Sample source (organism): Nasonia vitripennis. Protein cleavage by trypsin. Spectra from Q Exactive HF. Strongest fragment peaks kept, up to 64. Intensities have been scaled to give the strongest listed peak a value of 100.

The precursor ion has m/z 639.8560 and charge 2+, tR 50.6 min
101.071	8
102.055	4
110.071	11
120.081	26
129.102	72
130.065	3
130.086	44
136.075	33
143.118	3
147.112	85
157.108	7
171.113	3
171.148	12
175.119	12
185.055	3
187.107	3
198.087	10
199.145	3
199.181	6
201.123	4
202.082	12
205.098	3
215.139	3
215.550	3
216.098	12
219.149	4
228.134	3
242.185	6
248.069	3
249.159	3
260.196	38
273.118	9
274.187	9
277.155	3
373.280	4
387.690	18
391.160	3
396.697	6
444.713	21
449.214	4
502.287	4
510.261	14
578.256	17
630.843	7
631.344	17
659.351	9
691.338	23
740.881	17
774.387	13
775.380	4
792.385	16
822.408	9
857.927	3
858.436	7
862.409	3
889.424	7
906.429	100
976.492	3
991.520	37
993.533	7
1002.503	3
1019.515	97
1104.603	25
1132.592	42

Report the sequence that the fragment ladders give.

Precursor neutral mass is 1277.697 Da (m/z 639.8560, charge state 2+).

y ions read from the C-terminal end; the starting point is water plus a proton (19.018):
y1 147.112: +128.094 = K
y2 260.196: +113.084 = L/I
y3 373.280: +113.084 = L/I
From the end of the y ladder to the whole peptide (MH+): 905.42 = a stretch of undetermined residues

Reading the b ions from the N-terminus, with a proton (1.007) as the start:
b ion 449.214: +448.207 = a stretch of undetermined residues
b ion 578.256: +129.042 = E
b ion 691.338: +113.082 = L/I
b ion 792.385: +101.047 = T
b ion 906.429: +114.044 = N
b ion 1019.515: +113.086 = L/I
b ion 1132.592: +113.077 = L/I
Beyond the last b ion, up to the whole peptide (MH+, less water): 128.10 = K

Sequence with mass gaps: {448.207}ELTNLLK. Any L could be I.

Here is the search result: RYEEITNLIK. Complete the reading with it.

448.207: RYE, 448.207 by calculation
Its calculated mass is 1277.698 Da, and the precursor gives 1277.697.

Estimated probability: 99%
Matched peaks:
| m/z | ion |
|---|---|
| 102.055 | imm. E |
| 129.102 | y1-H2O+ |
| 130.086 | y1-NH3+ |
| 136.075 | imm. Y |
| 147.112 | y1+ |
| 198.087 | internal TN-H2O |
| 215.139 | internal IT |
| 216.098 | internal TN |
| 228.134 | internal NL |
| 242.185 | y2-H2O+ |
| 260.196 | y2+ |
| 373.280 | y3+ |
| 387.690 | b6-H2O++ |
| 396.697 | b6++ |
| 444.713 | b7-H2O++ |
| 449.214 | b3+ |
| 510.261 | b8++ |
| 578.256 | b4+ |
| 630.843 | p-H2O++ |
| 631.344 | p-NH3++ |
| 691.338 | b5+ |
| 792.385 | b6+ |
| 906.429 | b7+ |
| 991.520 | a8+ |
| 1019.515 | b8+ |
| 1104.603 | a9+ |
| 1132.592 | b9+ |